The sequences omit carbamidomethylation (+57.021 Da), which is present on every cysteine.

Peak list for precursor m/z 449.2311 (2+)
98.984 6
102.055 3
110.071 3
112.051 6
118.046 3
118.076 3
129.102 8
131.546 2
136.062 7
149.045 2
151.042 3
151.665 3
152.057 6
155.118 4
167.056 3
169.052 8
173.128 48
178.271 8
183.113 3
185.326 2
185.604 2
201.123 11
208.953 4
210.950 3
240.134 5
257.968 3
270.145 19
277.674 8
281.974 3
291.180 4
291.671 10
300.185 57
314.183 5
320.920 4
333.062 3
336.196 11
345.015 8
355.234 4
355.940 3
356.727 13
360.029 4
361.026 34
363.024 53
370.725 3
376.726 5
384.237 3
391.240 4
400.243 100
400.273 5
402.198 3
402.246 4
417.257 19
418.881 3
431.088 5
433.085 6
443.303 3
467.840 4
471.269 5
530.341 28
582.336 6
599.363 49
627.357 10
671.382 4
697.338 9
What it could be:
1. SLS[Phospho]INRK (firm, 99%)
PTMs: phosphorylation on S3; Molecular formula: C34H65N12O14P; Monoisotopic mass: 896.4481 Da; Error: -0.5 ppm; Backbone bonds with an ion: 3 of 6
Ions assigned:
98.984 6 none
102.055 3 none
110.071 3 none
112.051 6 none
118.046 3 none
118.076 3 none
129.102 8 y(1)-H2O
131.546 2 none
136.062 7 none
149.045 2 none
151.042 3 none
151.665 3 none
152.057 6 none
155.118 4 none
167.056 3 none
169.052 8 none
173.128 48 a(2)
178.271 8 none
183.113 3 b(2)-H2O
185.326 2 none
185.604 2 none
201.123 11 b(2)
208.953 4 none
210.950 3 none
240.134 5 none
257.968 3 none
270.145 19 b(3)-H3PO4
277.674 8 none
281.974 3 none
291.180 4 none
291.671 10 none
300.185 57 y(5)-H3PO4(2+)
314.183 5 none
320.920 4 none
333.062 3 none
336.196 11 none
345.015 8 none
355.234 4 none
355.940 3 none
356.727 13 y(6)-H3PO4(2+)
360.029 4 none
361.026 34 none
363.024 53 none
370.725 3 none
376.726 5 none
384.237 3 internal-INR
391.240 4 none
400.243 100 p-H3PO4(2+)
400.273 5 none
402.198 3 none
402.246 4 none
417.257 19 y(3)
418.881 3 none
431.088 5 none
433.085 6 none
443.303 3 none
467.840 4 none
471.269 5 none
530.341 28 y(4)
582.336 6 none
599.363 49 y(5)-H3PO4
627.357 10 none
671.382 4 none
697.338 9 y(5)

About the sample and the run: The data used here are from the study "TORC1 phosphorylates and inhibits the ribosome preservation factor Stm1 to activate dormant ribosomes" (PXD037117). The study's record names Saccharomyces cerevisiae and Homo sapiens. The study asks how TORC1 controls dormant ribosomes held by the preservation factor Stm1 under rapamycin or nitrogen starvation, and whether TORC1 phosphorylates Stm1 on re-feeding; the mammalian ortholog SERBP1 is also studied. Sample details: extract: phosphopeptides (Fe(III)-IMAC enrichment). Spectra from Orbitrap Fusion Lumos.